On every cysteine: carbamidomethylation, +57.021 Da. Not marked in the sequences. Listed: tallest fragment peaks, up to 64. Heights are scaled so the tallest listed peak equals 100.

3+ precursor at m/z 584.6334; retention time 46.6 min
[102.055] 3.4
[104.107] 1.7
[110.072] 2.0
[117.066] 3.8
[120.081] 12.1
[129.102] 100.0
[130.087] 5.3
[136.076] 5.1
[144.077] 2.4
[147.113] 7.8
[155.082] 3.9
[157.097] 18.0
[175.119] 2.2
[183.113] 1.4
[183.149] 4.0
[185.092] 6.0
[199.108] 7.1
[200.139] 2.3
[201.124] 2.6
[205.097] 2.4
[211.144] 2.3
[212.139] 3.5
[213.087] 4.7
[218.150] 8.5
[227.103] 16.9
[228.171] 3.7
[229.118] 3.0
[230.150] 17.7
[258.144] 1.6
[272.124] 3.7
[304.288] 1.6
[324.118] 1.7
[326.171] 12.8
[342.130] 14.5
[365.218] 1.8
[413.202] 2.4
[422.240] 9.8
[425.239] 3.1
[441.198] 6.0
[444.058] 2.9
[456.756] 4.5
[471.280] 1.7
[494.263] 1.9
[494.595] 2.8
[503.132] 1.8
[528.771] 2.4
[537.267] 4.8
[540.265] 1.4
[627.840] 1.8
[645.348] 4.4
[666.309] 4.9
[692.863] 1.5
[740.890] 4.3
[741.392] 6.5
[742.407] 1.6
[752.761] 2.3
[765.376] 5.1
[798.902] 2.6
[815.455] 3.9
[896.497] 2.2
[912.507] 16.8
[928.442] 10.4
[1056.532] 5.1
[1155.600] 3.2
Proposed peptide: GVDPEVVKYVEDGFAK [confident, 99%]
Mods: none; Formula: C80H122N18O26; Calculated monoisotopic mass: 1750.8778 Da; Mass error: +0.3 ppm; Explained intensity: 76%; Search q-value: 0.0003
What each peak is: 102.055 imm(E) | 120.081 imm(F) | 129.102 a2+ | 130.087 y1-NH3+ | 136.076 imm(Y) | 147.113 y1+ | 157.097 b2+ | 183.113 y3++ | 185.092 internal-DP-CO | 199.108 internal-PE-CO | 200.139 y2-H2O+ | 201.124 y2-NH3+ | 205.097 internal-GF | 213.087 internal-DP | 218.150 y2+ | 227.103 internal-PE | 228.171 internal-VK | 229.118 internal-EV | 272.124 b3+ | 324.118 internal-DPE-H2O | 326.171 internal-PEV | 342.130 internal-DPE | 365.218 y3+ | 422.240 y4+ | 425.239 internal-PEVV | 441.198 internal-VDPE | 494.263 b9++ | 528.771 y9++ | 537.267 y5+ | 627.840 y11++ | 666.309 y6+ | 740.890 y13++ | 741.392 y13++ isotope | 765.376 y7+ | 928.442 y8+ | 1056.532 y9+ | 1155.600 y10+

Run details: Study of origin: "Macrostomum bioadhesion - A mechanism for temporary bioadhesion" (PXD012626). Organism(s): Macrostomum lignano. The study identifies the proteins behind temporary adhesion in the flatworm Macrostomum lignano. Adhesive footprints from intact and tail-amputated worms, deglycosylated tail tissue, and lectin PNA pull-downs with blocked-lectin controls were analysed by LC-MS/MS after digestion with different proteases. Experimental condition: strain: DV1. Proteins were subjected to digestion with trypsin. Instrument = Q Exactive; fragmentation = HCD.